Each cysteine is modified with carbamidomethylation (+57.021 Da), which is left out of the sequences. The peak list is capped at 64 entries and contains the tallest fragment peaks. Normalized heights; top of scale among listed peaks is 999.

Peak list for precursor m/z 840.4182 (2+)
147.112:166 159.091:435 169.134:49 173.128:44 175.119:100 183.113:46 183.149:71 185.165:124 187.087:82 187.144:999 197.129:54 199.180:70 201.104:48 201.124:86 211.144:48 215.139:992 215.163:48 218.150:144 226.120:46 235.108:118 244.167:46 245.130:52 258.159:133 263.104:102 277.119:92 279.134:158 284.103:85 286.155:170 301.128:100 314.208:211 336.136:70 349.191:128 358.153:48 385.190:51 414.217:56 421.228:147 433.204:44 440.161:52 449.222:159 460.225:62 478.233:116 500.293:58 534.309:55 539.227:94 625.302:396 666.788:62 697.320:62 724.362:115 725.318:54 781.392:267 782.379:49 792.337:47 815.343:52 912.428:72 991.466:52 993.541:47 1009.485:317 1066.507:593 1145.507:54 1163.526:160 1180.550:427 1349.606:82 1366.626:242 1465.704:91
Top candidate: TIVWNGPMGVFEMAK (near certain)
Calculated mass: 1678.8211 Da; Precursor error: +0.4 ppm; Intensity explained: 72%; Neutral mass: 1678.822 Da; Residues whose order the peaks leave open: T1-I2, G9-V10
Ions assigned:
147.112 166 y1+
159.091 435 W immonium
169.134 49 ?
173.128 44 ?
175.119 100 ?
183.113 46 ?
183.149 71 ?
185.165 124 ?
187.087 82 ?
187.144 999 a2+
197.129 54 b2-H2O+
199.180 70 ?
201.104 48 ?
201.124 86 y2-NH3+
211.144 48 ?
215.139 992 b2+
215.163 48 ?
218.150 144 y2+
226.120 46 ?
235.108 118 ?
244.167 46 ?
245.130 52 ?
258.159 133 internal VW-CO
263.104 102 ?
277.119 92 internal FE
279.134 158 ?
284.103 85 ?
286.155 170 internal VW
301.128 100 internal WN
314.208 211 b3+
336.136 70 ?
349.191 128 y3+
358.153 48 internal WNG
385.190 51 internal PMGV
414.217 56 ?
421.228 147 ?
433.204 44 ?
440.161 52 ?
449.222 159 ?
460.225 62 y4-H2O+
478.233 116 y4+
500.293 58 ?
534.309 55 ?
539.227 94 ?
625.302 396 y5+
666.788 62 ?
697.320 62 ?
724.362 115 ?
725.318 54 ?
781.392 267 y7+
782.379 49 ?
792.337 47 ?
815.343 52 ?
912.428 72 y8+
991.466 52 y9-H2O+
993.541 47 ?
1009.485 317 y9+
1066.507 593 y10+
1145.507 54 ?
1163.526 160 y11-NH3+
1180.550 427 y11+
1349.606 82 y12-NH3+
1366.626 242 y12+
1465.704 91 y13+

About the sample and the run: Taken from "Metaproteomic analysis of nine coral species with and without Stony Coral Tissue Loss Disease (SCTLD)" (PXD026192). Metaproteomic survey of the coral holobiont in nine reef-building coral species sampled as apparently healthy colonies or colonies with Stony Coral Tissue Loss Disease (SCTLD), to find molecular traits of disease progression shared across species. The runs here cover six species. Conditions of this sample: organism: Dichocoenia stokesii; material: coral nubbin (tissue with skeleton). The proteins had been digested by trypsin. Instrument of acquisition: Orbitrap Fusion Lumos.